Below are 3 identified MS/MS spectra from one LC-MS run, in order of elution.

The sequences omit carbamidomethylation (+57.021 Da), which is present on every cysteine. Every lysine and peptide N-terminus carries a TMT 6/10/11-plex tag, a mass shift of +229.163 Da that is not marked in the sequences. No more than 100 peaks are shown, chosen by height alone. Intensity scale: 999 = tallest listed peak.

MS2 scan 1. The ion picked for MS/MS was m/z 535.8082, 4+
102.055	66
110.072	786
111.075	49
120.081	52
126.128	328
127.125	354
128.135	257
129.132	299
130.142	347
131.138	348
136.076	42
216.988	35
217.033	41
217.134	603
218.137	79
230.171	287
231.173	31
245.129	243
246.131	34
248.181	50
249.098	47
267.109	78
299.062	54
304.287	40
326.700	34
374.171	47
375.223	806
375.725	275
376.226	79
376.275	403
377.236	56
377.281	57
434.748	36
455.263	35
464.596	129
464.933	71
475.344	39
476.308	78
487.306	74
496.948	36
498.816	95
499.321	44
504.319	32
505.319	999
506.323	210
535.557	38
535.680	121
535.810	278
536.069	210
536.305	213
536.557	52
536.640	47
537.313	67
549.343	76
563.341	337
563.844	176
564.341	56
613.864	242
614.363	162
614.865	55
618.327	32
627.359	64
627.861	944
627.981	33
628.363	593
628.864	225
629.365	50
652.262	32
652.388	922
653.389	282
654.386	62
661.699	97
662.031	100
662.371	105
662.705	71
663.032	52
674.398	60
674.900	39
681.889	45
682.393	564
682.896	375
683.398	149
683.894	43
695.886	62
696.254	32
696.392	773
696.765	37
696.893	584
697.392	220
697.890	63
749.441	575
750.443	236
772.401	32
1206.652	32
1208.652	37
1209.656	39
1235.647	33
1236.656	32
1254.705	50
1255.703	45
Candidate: FVYKEEHPFEK, 0.99
Source protein: Gamma-aminobutyric acid receptor-associated protein (Gabarap, P60517); Neutral mass: 2139.204 Da
Peak assignments:
ion	m/z
y1	376.275
y2	505.319
y3	652.388
y3++	326.700
y4	749.441
y4++	375.223
b1	377.236
b2	476.308
b4++	498.816
b5++	563.341
b6	1254.705
b6++	627.861
b7++	696.392
b7+++	464.596
b8+++	496.948
y2-H2O	487.306
y5-H2O++	434.748
precursor++++	535.810
PF-CO internal	217.134
PF internal	245.129
EH-H2O internal	249.098
EH internal	267.109
PFE internal	374.171
imm E	102.055
imm H	110.072
imm F	120.081
imm Y	136.076
whole tag	230.171
tag reporter	126.128
tag reporter	127.125
tag reporter	128.135
tag reporter	129.132
tag reporter	130.142
tag reporter	131.138
imm H isotope	111.075
PF-CO internal isotope	218.137
whole tag isotope	231.173
PF internal isotope	246.131
y4++ isotope	375.725
y4++ 2nd isotope	376.226
y1 isotope	377.281
b7+++ isotope	464.933
b4++ isotope	499.321
y2 isotope	506.323
b5++ isotope	563.844
b5++ 2nd isotope	564.341
b6++ isotope	628.363
b6++ 2nd isotope	628.864
b6++ 3rd isotope	629.365
y3 isotope	653.389
b7++ isotope	696.893
b7++ 2nd isotope	697.392
b7++ 3rd isotope	697.890
y4 isotope	750.443
b6 isotope	1255.703

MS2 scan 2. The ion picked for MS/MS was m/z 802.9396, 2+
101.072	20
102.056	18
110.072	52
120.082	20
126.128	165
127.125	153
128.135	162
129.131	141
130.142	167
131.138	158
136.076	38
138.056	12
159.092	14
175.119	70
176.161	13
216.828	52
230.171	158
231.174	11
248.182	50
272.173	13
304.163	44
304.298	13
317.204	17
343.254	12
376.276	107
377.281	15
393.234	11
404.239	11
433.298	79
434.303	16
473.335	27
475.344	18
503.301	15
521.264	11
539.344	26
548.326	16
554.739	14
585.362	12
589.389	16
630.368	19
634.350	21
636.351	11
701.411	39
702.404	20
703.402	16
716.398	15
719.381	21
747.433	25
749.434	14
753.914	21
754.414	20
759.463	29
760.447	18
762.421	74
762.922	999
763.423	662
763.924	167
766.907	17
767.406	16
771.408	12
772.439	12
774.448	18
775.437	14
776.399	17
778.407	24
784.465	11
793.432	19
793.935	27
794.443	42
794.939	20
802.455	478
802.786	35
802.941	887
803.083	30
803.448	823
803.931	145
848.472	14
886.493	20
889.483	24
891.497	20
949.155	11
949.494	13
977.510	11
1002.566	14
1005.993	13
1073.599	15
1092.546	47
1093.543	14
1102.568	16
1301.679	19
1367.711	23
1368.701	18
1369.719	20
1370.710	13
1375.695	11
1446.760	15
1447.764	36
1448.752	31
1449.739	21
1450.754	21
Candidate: SSVSEGILAVEER, 0.90
Neutral mass: 1603.865 Da
Peak assignments:
ion	m/z
y1	175.119
y2	304.163
y6	716.398
y8	886.493
y10	1102.568
b1	317.204
b2	404.239
b3	503.301
b5	719.381
b6	776.399
b7	889.483
b8	1002.566
b9	1073.599
precursor-H2O++	793.935
precursor++	802.941
imm E	102.056
whole tag	230.171
tag reporter	126.128
tag reporter	127.125
tag reporter	128.135
tag reporter	129.131
tag reporter	130.142
tag reporter	131.138
whole tag isotope	231.174
precursor-H2O++ isotope	794.443
precursor-H2O++ 2nd isotope	794.939
precursor++ isotope	803.448

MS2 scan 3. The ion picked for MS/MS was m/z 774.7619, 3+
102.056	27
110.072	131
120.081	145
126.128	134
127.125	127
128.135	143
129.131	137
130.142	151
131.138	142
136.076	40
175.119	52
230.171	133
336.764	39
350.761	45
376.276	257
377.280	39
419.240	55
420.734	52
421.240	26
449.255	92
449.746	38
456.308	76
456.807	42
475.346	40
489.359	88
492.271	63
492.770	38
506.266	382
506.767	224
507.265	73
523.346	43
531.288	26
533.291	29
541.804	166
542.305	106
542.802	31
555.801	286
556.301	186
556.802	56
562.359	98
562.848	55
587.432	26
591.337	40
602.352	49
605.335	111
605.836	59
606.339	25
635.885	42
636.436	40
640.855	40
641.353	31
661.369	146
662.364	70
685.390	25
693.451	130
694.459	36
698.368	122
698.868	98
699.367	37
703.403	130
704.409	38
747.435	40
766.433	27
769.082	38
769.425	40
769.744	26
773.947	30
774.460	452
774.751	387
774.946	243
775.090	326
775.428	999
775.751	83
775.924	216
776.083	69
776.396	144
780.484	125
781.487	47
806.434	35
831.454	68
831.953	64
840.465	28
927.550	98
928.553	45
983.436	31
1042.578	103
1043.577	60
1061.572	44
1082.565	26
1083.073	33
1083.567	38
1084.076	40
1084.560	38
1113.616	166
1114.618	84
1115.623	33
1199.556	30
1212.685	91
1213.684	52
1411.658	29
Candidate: GAMLTHGNVVADFSGFLK, 0.99
Source protein: Long-chain-fatty-acid--CoA ligase 6 (Acsl6, P33124); Neutral mass: 2321.264 Da
Peak assignments:
ion	m/z
y1	376.276
y2	489.359
y3	636.436
y4	693.451
y5	780.484
y6	927.550
y7	1042.578
y8	1113.616
y9	1212.685
b4	602.352
b5	703.403
b6	840.465
b6++	420.734
b8++	506.266
b9++	555.801
b10++	605.335
b11++	640.855
b12++	698.368
b5-H2O	685.390
precursor-NH3+++	769.082
imm H	110.072
imm F	120.081
whole tag	230.171
tag reporter	126.128
tag reporter	127.125
tag reporter	128.135
tag reporter	129.131
tag reporter	130.142
tag reporter	131.138
y1 isotope	377.280
b8++ isotope	506.767
b8++ 2nd isotope	507.265
b9++ isotope	556.301
b9++ 2nd isotope	556.802
b10++ isotope	605.836
b10++ 2nd isotope	606.339
b11++ isotope	641.353
y4 isotope	694.459
b12++ isotope	698.868
b12++ 2nd isotope	699.367
b5 isotope	704.409
y5 isotope	781.487
y6 isotope	928.553
y7 isotope	1043.577
y8 isotope	1114.618
y8 2nd isotope	1115.623
y9 isotope	1213.684

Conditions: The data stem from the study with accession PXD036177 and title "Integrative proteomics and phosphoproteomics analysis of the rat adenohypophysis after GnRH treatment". The sample was obtained from Rattus norvegicus. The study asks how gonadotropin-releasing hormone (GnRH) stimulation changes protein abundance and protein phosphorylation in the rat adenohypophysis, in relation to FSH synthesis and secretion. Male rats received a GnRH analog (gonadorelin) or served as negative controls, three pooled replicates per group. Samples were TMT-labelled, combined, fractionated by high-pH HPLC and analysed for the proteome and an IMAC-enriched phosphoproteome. Recorded for this sample: material: adenohypophysis; multiplexed conditions: negative control and GnRH (gonadorelin) treated. Proteolytic enzyme: trypsin. Acquisition details: instrument Q Exactive HF, fragmentation HCD.